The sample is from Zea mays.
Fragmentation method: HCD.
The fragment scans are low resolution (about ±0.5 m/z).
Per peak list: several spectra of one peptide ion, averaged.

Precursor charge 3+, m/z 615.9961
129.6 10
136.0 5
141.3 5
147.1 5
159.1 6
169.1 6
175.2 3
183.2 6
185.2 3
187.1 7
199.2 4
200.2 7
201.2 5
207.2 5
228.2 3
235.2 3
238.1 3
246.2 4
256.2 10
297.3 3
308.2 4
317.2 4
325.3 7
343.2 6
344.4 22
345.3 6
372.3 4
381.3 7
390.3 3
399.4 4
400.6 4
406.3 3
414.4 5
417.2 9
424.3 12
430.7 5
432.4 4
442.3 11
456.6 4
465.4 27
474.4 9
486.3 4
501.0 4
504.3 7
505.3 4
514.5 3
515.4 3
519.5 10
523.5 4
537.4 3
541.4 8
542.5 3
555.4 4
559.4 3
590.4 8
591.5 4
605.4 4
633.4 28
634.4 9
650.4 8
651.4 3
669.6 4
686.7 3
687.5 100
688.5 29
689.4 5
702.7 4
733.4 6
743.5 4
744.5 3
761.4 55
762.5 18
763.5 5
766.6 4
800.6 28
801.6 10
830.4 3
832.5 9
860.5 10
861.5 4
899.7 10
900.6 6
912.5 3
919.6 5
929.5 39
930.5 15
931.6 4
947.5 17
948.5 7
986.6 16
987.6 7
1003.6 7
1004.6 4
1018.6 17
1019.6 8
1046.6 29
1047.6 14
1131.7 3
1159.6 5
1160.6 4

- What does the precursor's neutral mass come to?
  1844.966 Da, where the mass equals 3 times (m/z − 1.00728).

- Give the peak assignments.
  y1+ +K: 147.1
y2+ +V: 246.2
y4+ +SV: 432.4
y5+ +S: 519.5
y6+ +A: 590.4
y7+ +P: 687.5
y7++: 344.4
y8+ +L: 800.6
y9+ +V: 899.7
y10+ +S: 986.6
b3+ +RME: 417.2
b4+ +S: 504.3
b5+ +E: 633.4
b6+ +Q: 761.4
b7+ +V: 860.5
b8+ +S: 947.5
b8++: 474.4
b9+ +V: 1046.6
b10+ +L: 1159.6
y4-H2O+: 414.4
b4-H2O+: 486.3
b8-H2O+: 929.5
b8-H2O++: 465.4
a7+: 832.5
y6+ iso1: 591.5
b5+ iso1: 634.4
y7+ iso1: 688.5
b6+ iso1: 762.5
y8+ iso1: 801.6
b7+ iso1: 861.5
y9+ iso1: 900.6
b8-H2O+ iso1: 930.5
b8+ iso1: 948.5
y10+ iso1: 987.6
b9+ iso1: 1047.6
b10+ iso1: 1160.6

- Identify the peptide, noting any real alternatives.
  RMESEQVSVLPASSVVK
Confidence: 0.99

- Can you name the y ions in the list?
  y1, y2, y4, y5, y6, y7, y8, y9 and y10.

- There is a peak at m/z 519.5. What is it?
  That peak, m/z 519.5, is y5+: the last 5 residues (SSVVK), charge 1+.